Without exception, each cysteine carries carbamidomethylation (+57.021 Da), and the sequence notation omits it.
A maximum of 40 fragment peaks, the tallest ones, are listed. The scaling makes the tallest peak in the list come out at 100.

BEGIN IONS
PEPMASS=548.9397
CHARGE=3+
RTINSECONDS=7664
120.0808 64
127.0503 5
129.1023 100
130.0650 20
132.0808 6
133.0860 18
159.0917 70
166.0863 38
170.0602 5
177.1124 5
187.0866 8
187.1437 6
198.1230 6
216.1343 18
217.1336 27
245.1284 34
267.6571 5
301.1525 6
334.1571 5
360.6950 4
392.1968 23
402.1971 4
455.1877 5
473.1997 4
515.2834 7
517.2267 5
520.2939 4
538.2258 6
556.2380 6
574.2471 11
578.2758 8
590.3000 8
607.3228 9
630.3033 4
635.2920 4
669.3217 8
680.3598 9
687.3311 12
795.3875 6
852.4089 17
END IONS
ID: SKPFFWGDGDKTLF
Estimated confidence: 90%
Mods: none | Theoretical neutral mass: 1643.7984 Da | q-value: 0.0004 | Protein match: Cytochrome c oxidase subunit 13, mitochondrial (COX13, P32799) | Species: Saccharomyces cerevisiae | Neutral mass: 1643.797 Da
Peak annotations:
ion	m/z
imm F	120.0808
imm W	159.0917
y1+	166.0863
b2-H2O+	198.1230
b2+	216.1343
int(PF-CO)	217.1336
int(PF)	245.1284
int(GDK)	301.1525
int(FW)	334.1571
int(PFF)	392.1968
int(GDKT)	402.1971
int(KPFF)	520.2939
int(PFFW)	578.2758
b5-NH3+	590.3000
b5+	607.3228
y6+	680.3598
y7+	795.3875
y8+	852.4089

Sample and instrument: The sample material stems from Saccharomyces cerevisiae. Recorded for this sample: material: mitochondria. Protein cleavage by trypsin. The spectra were recorded on Orbitrap Exploris 480.